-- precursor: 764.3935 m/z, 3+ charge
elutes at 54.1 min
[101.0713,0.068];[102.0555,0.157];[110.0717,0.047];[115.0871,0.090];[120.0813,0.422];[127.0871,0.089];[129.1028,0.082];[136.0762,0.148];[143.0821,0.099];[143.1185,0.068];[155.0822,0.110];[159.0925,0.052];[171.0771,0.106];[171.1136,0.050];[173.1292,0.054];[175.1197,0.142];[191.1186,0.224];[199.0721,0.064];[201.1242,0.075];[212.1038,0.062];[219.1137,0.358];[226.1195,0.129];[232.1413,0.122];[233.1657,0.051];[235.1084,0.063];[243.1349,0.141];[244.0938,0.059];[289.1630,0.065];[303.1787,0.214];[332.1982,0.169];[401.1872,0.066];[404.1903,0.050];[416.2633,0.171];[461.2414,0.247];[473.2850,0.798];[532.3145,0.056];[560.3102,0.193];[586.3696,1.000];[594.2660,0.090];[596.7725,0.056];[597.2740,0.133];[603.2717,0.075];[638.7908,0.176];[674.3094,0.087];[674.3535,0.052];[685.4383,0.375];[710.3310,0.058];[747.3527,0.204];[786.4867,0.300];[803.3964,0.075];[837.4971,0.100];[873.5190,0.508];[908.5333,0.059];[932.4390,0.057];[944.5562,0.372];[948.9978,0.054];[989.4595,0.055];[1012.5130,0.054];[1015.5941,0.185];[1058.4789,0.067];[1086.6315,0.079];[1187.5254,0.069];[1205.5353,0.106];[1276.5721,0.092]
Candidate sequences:
1. AFLEVNEEGSEAAASTVIGIAGR, very high, 99%
Formula: C98H159N27O36
Theoretical neutral mass: 2290.1441 Da
Bonds covered: 20 of 22
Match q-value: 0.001
Protein: Antithrombin-III (SERPINC1, A0A8C8XN58)
Location: 403-425
Residues whose order the peaks leave open: A1-F2, S10-E11
Assignments:
y6 586.3696
y5 473.2850
y9 873.5190
imm F 120.0813
y7 685.4383
y10 944.5562
b2 219.1137
y8 786.4867
b4 461.2414
a2 191.1186
y3 303.1787
b5 560.3102
y11 1015.5941
y4 416.2633
b3 332.1982
imm E 102.0555
y1 175.1197
internal-LE 243.1349
y2 232.1413
b11 1205.5353
internal-AA 143.0821
b12 1276.5721
internal-AA-CO 115.0871
y12 1086.6315
internal-TV 201.1242
b7 803.3964
b11-H2O 1187.5254
internal-IG-CO 143.1185
b10-H2O 1058.4789
internal-NE 244.0938
b8 932.4390
a5 532.3145
b9 989.4595
internal-TV-CO 173.1292
b6 674.3535
internal-IG 171.1136

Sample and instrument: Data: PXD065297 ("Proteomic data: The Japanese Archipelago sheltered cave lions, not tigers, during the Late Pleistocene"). The peptides result from digestion with trypsin. How were the spectra acquired? On Orbitrap Exploris 480, using HCD.